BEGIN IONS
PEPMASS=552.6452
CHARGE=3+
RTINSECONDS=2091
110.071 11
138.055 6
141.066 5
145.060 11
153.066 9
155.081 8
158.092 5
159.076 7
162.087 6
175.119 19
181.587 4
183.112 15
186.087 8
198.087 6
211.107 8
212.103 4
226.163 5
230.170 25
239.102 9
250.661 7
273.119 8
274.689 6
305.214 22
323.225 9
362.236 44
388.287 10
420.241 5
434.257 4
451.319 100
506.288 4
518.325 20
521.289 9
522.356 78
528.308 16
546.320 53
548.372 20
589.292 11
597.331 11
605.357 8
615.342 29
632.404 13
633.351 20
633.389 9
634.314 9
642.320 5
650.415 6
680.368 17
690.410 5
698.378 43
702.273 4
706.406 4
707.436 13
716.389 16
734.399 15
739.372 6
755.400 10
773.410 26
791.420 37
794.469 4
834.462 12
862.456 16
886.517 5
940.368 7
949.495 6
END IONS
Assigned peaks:
ion	m/z
y1	451.319
y1++	226.163
y2	522.356
y3	650.415
y4	707.436
y5	794.469
b1	362.236
b3	546.320
b4	633.351
b5	734.399
b6	791.420
b7	862.456
b8	949.495
y3-H2O	632.404
y3-NH3	633.389
y4-NH3	690.410
b3-H2O	528.308
b4-H2O	615.342
b5-H2O	716.389
b6-H2O	773.410
a3	518.325
a4	605.357
a5	706.406
a7	834.462
internal TG-H2O	141.066
internal SG	145.060
internal GQ-CO	158.092
internal TG	159.076
internal GQ	186.087
internal SGQ	273.119
whole tag	305.214
Interpretation: (+304.21)-GPSSTGASGQAK(+304.21) (0.99)
Mods: a TMTpro tag on the N-terminus and a TMTpro tag on K12; Molecular formula: C57[13C]14H120N16[15N]4O24; Mass error: +0.1 ppm; Intensity explained: 65%; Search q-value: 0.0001; Protein match: SAFB-like transcription modulator (Sltm, Q8CH25); Protein's organism: Mus musculus; Measured neutral mass: 1654.914 Da

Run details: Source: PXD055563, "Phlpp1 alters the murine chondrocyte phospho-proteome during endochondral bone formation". Sample species: Mus musculus. Conditions of this sample: material: chondrocytes; extract: total protein (unenriched); fraction: 04. Protease: trypsin. The experiment used Orbitrap Fusion Lumos as its mass spectrometer.